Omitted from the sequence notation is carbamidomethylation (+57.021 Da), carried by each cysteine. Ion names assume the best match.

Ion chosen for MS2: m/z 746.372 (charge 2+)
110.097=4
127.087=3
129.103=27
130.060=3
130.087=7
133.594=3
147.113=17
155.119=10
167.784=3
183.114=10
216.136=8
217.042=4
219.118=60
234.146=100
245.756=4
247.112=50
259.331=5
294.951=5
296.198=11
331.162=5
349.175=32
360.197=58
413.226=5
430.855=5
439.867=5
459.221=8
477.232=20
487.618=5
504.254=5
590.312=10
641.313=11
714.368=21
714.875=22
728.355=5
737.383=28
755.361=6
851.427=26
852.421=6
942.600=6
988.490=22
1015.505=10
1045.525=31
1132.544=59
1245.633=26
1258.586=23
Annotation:
147.113  y1
234.146  y2
349.175  y3
477.232  y4
590.312  y5
737.383  y6
851.427  y7
988.490  y8
1045.525  y9
1132.544  y10
1245.633  y11
247.112  b2
360.197  b3
504.254  b5
641.313  b6
755.361  b7
1015.505  b9
1258.586  b11
129.103  y1-H2O
130.087  y1-NH3
216.136  y2-H2O
331.162  y3-H2O
459.221  y4-H2O
183.114  b2-CH4SO
296.198  b3-CH4SO
219.118  a2
714.368  precursor-CH4SO^2+
714.875  precursor-CH4SO^2+ 13C
Best match: M(ox)VLSGHNFLQDSK
Certainty: 99%
Elemental formula: C64H102N18O21S | Calculated mass: 1490.7188 Da | Protein match: Nuclear factor of activated T-cells, cytoplasmic 1 (NFATC1, O95644) | Residues: 614-626 | Organism: Homo sapiens | Precursor neutral mass: 1490.729 Da

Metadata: The analysed material came from Homo sapiens. Digestion: trypsin. Fragmentation by HCD.